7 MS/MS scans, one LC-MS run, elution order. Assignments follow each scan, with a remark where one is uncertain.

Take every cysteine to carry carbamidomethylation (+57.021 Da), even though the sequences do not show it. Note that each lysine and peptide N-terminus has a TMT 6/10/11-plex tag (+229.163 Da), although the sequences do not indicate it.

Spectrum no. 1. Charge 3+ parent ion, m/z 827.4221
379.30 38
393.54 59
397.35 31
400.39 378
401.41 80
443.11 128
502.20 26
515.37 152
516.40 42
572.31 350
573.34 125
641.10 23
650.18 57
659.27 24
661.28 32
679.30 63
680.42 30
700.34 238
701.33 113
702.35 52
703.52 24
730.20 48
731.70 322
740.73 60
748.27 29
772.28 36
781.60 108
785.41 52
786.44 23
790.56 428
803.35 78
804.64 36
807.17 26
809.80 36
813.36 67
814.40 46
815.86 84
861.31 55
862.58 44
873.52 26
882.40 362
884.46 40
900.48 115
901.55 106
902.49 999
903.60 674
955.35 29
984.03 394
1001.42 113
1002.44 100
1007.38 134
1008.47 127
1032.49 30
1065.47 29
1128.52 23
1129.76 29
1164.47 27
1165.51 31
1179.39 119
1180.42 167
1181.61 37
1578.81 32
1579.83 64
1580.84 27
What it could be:
#1 SGQSLTVPESTYTSIQGDPQR, probability 99%
Monoisotopic mass: 2479.2394 Da
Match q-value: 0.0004
Peak identities:
379.30 38 unassigned
393.54 59 unassigned
397.35 31 unassigned
400.39 378 y3
401.41 80 y3 isotope
443.11 128 unassigned
502.20 26 b3
515.37 152 y4
516.40 42 y4 isotope
572.31 350 y5
573.34 125 y5 isotope
641.10 23 unassigned
650.18 57 unassigned
659.27 24 unassigned
661.28 32 unassigned
679.30 63 unassigned
680.42 30 unassigned
700.34 238 y6
701.33 113 y6 isotope
702.35 52 unassigned
703.52 24 unassigned
730.20 48 unassigned
731.70 322 b12-H2O^2
740.73 60 unassigned
748.27 29 unassigned
772.28 36 unassigned
781.60 108 unassigned
785.41 52 b6-H2O
786.44 23 unassigned
790.56 428 unassigned
803.35 78 b6
804.64 36 unassigned
807.17 26 unassigned
809.80 36 unassigned
813.36 67 y7
814.40 46 y7 isotope
815.86 84 unassigned
861.31 55 unassigned
862.58 44 unassigned
873.52 26 unassigned
882.40 362 b15-H2O^2 or y8-H2O
884.46 40 b7-H2O
900.48 115 y8
901.55 106 unassigned
902.49 999 b7
903.60 674 b7 isotope
955.35 29 unassigned
984.03 394 unassigned
1001.42 113 y9
1002.44 100 unassigned
1007.38 134 unassigned
1008.47 127 unassigned
1032.49 30 unassigned
1065.47 29 unassigned
1128.52 23 b9
1129.76 29 unassigned
1164.47 27 y10
1165.51 31 unassigned
1179.39 119 unassigned
1180.42 167 unassigned
1181.61 37 unassigned
1578.81 32 y14
1579.83 64 unassigned
1580.84 27 unassigned

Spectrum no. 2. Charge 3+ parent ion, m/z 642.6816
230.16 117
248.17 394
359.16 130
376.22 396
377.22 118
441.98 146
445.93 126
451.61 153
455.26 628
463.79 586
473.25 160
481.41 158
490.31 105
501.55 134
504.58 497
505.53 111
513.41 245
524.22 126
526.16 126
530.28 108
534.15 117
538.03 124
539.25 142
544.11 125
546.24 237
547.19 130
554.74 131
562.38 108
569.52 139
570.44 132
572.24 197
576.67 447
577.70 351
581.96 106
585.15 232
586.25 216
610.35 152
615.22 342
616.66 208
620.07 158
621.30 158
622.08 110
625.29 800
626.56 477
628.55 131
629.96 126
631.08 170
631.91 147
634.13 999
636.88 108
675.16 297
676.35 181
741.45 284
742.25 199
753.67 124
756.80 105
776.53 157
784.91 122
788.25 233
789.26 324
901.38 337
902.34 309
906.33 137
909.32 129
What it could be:
#1 EPPGTNTVILEYAHR, probability 90%
Monoisotopic mass: 1925.0210 Da
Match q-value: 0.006
Peak identities:
230.16 117 unassigned
248.17 394 unassigned
359.16 130 b1
376.22 396 unassigned
377.22 118 unassigned
441.98 146 unassigned
445.93 126 unassigned
451.61 153 unassigned
455.26 628 unassigned
463.79 586 b7^2
473.25 160 unassigned
481.41 158 unassigned
490.31 105 unassigned
501.55 134 unassigned
504.58 497 unassigned
505.53 111 unassigned
513.41 245 b8^2
524.22 126 unassigned
526.16 126 unassigned
530.28 108 unassigned
534.15 117 unassigned
538.03 124 unassigned
539.25 142 unassigned
544.11 125 unassigned
546.24 237 y4
547.19 130 unassigned
554.74 131 unassigned
562.38 108 unassigned
569.52 139 unassigned
570.44 132 unassigned
572.24 197 unassigned
576.67 447 unassigned
577.70 351 unassigned
581.96 106 unassigned
585.15 232 unassigned
586.25 216 unassigned
610.35 152 b4
615.22 342 unassigned
616.66 208 unassigned
620.07 158 unassigned
621.30 158 unassigned
622.08 110 unassigned
625.29 800 unassigned
626.56 477 b10^2
628.55 131 unassigned
629.96 126 unassigned
631.08 170 unassigned
631.91 147 unassigned
634.13 999 unassigned
636.88 108 p-H2O^3
675.16 297 y5
676.35 181 unassigned
741.45 284 unassigned
742.25 199 unassigned
753.67 124 unassigned
756.80 105 unassigned
776.53 157 unassigned
784.91 122 unassigned
788.25 233 y6
789.26 324 unassigned
901.38 337 y7
902.34 309 unassigned
906.33 137 unassigned
909.32 129 unassigned

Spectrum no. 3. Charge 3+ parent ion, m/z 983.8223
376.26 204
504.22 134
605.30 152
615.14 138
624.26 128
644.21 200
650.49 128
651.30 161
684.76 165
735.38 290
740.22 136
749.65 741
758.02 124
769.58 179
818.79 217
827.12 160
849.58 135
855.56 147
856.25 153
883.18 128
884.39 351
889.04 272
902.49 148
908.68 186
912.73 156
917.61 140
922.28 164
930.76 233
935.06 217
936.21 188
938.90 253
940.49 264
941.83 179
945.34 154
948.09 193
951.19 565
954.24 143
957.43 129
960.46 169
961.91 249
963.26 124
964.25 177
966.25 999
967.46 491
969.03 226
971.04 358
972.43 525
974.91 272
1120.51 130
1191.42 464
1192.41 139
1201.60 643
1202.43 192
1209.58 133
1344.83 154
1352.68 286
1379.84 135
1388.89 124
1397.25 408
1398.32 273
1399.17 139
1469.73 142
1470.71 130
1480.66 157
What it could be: unknown

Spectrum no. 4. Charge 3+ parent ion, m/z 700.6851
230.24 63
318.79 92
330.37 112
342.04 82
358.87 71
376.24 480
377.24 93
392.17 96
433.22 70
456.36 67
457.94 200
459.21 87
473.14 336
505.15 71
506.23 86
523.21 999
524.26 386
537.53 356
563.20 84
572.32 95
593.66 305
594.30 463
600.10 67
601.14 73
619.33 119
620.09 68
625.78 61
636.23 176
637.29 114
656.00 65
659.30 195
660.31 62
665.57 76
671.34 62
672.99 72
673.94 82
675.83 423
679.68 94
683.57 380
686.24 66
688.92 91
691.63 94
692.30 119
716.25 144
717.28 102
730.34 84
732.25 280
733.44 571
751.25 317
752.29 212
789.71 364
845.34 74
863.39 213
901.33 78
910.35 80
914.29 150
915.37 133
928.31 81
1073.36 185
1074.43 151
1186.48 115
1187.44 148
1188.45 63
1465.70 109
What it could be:
#1 VENCPDELYDIM[Oxidation]K, probability 99%
Monoisotopic mass: 2099.0321 Da
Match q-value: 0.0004
Peak identities:
230.24 63 unassigned
318.79 92 y3^2
330.37 112 unassigned
342.04 82 unassigned
358.87 71 unassigned
376.24 480 y1
377.24 93 y1 isotope
392.17 96 unassigned
433.22 70 unassigned
456.36 67 unassigned
457.94 200 unassigned
459.21 87 unassigned
473.14 336 b6^2
505.15 71 unassigned
506.23 86 unassigned
523.21 999 y2
524.26 386 y2 isotope
537.53 356 b7^2
563.20 84 unassigned
572.32 95 b3
593.66 305 b8^2
594.30 463 unassigned
600.10 67 unassigned
601.14 73 unassigned
619.33 119 y3-NH3
620.09 68 unassigned
625.78 61 unassigned
636.23 176 y3
637.29 114 unassigned
656.00 65 unassigned
659.30 195 unassigned
660.31 62 unassigned
665.57 76 unassigned
671.34 62 unassigned
672.99 72 unassigned
673.94 82 unassigned
675.83 423 unassigned
679.68 94 unassigned
683.57 380 unassigned
686.24 66 unassigned
688.92 91 unassigned
691.63 94 unassigned
692.30 119 unassigned
716.25 144 unassigned
717.28 102 unassigned
730.34 84 unassigned
732.25 280 b4
733.44 571 unassigned
751.25 317 y4
752.29 212 unassigned
789.71 364 b11^2
845.34 74 unassigned
863.39 213 b12^2
901.33 78 unassigned
910.35 80 unassigned
914.29 150 y5
915.37 133 unassigned
928.31 81 unassigned
1073.36 185 b7
1074.43 151 b7 isotope
1186.48 115 b8
1187.44 148 unassigned
1188.45 63 unassigned
1465.70 109 unassigned

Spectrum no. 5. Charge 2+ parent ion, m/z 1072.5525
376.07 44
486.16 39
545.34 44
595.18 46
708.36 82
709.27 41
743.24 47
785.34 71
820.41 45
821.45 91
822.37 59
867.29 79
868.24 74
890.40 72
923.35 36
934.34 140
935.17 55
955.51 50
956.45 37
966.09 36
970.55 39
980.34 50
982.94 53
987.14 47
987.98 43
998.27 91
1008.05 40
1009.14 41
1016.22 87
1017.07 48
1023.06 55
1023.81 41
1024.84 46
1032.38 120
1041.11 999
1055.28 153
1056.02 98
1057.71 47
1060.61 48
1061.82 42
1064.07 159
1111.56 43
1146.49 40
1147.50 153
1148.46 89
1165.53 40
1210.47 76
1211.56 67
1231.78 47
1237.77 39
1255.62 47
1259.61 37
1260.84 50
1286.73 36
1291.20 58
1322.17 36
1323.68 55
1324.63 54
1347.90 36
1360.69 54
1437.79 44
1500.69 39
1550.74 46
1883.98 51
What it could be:
#1 DSYLILETLPTEYDSR, probability 90%
Monoisotopic mass: 2143.0888 Da
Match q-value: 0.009
Peak identities:
376.07 44 unassigned
486.16 39 unassigned
545.34 44 unassigned
595.18 46 b3
708.36 82 b4
709.27 41 b4 isotope
743.24 47 unassigned
785.34 71 unassigned
820.41 45 unassigned
821.45 91 b5
822.37 59 b5 isotope
867.29 79 y7
868.24 74 unassigned
890.40 72 unassigned
923.35 36 unassigned
934.34 140 b6
935.17 55 b6 isotope
955.51 50 unassigned
956.45 37 unassigned
966.09 36 unassigned
970.55 39 unassigned
980.34 50 y8
982.94 53 unassigned
987.14 47 unassigned
987.98 43 unassigned
998.27 91 unassigned
1008.05 40 unassigned
1009.14 41 unassigned
1016.22 87 unassigned
1017.07 48 unassigned
1023.06 55 unassigned
1023.81 41 unassigned
1024.84 46 unassigned
1032.38 120 unassigned
1041.11 999 unassigned
1055.28 153 unassigned
1056.02 98 unassigned
1057.71 47 unassigned
1060.61 48 unassigned
1061.82 42 unassigned
1064.07 159 unassigned
1111.56 43 unassigned
1146.49 40 b8-H2O
1147.50 153 b8-NH3
1148.46 89 b8-NH3 isotope
1165.53 40 unassigned
1210.47 76 y10
1211.56 67 y10 isotope
1231.78 47 unassigned
1237.77 39 unassigned
1255.62 47 unassigned
1259.61 37 b9-H2O
1260.84 50 unassigned
1286.73 36 unassigned
1291.20 58 unassigned
1322.17 36 unassigned
1323.68 55 y11
1324.63 54 y11 isotope
1347.90 36 unassigned
1360.69 54 unassigned
1437.79 44 unassigned
1500.69 39 unassigned
1550.74 46 unassigned
1883.98 51 unassigned

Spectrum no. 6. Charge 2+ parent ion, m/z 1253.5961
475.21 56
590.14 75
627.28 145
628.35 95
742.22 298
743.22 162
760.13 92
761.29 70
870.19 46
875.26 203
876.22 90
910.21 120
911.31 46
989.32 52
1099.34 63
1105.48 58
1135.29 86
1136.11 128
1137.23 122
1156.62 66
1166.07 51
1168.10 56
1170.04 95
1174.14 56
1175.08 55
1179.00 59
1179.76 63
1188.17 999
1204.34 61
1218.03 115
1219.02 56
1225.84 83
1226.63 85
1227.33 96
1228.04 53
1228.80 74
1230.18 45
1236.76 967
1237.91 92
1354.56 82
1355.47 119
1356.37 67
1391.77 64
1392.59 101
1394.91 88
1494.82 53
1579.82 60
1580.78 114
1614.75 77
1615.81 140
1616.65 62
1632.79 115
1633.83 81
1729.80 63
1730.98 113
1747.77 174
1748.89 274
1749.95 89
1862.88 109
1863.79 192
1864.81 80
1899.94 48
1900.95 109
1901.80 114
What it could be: unassigned

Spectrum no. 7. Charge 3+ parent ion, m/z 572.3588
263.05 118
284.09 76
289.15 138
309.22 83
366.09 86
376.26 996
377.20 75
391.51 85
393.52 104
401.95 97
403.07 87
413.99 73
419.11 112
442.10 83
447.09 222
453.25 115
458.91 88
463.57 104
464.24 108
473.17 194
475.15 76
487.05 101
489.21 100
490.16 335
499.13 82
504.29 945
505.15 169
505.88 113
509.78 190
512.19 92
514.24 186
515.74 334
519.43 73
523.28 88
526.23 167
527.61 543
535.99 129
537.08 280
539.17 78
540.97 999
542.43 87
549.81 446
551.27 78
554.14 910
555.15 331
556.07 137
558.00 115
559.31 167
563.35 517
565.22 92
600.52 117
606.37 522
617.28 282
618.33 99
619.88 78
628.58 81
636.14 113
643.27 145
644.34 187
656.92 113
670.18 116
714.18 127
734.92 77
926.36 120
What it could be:
#1 IWNALVTALQK, probability 99%
Monoisotopic mass: 1714.0547 Da
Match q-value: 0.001
Peak identities:
263.05 118 unassigned
284.09 76 unassigned
289.15 138 unassigned
309.22 83 unassigned
366.09 86 unassigned
376.26 996 y1
377.20 75 y1 isotope
391.51 85 unassigned
393.52 104 unassigned
401.95 97 unassigned
403.07 87 unassigned
413.99 73 b5^2
419.11 112 unassigned
442.10 83 unassigned
447.09 222 unassigned
453.25 115 unassigned
458.91 88 unassigned
463.57 104 unassigned
464.24 108 unassigned
473.17 194 unassigned
475.15 76 unassigned
487.05 101 unassigned
489.21 100 unassigned
490.16 335 unassigned
499.13 82 unassigned
504.29 945 y2
505.15 169 y2 isotope
505.88 113 unassigned
509.78 190 unassigned
512.19 92 unassigned
514.24 186 b7^2
515.74 334 unassigned
519.43 73 unassigned
523.28 88 unassigned
526.23 167 unassigned
527.61 543 unassigned
535.99 129 unassigned
537.08 280 y8^2
539.17 78 unassigned
540.97 999 b8-H2O^2
542.43 87 unassigned
549.81 446 b8^2
551.27 78 unassigned
554.14 910 unassigned
555.15 331 unassigned
556.07 137 unassigned
558.00 115 unassigned
559.31 167 unassigned
563.35 517 unassigned
565.22 92 unassigned
600.52 117 unassigned
606.37 522 b9^2
617.28 282 y3
618.33 99 y3 isotope
619.88 78 unassigned
628.58 81 unassigned
636.14 113 unassigned
643.27 145 b3
644.34 187 unassigned
656.92 113 unassigned
670.18 116 unassigned
714.18 127 b4
734.92 77 unassigned
926.36 120 b6

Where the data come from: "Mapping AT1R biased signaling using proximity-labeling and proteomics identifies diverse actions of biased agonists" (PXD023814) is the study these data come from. Sample origin: Homo sapiens. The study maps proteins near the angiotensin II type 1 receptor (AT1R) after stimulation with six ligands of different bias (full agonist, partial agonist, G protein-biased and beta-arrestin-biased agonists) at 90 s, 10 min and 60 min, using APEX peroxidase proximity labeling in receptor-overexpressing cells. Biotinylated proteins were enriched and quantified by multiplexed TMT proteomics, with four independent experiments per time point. Recorded for this sample: material: cells (streptavidin-enriched proximity-labeled proteins); genotype: doxycycline-inducible AT1R-APEX overexpression; extract: biotin-streptavidin enrichment; method: TMT multiplexed labeling, Orbitrap. Digestion of the proteins employed trypsin. MS2 fragmentation method: CID. The fragment scans are low resolution (about ±0.5 m/z).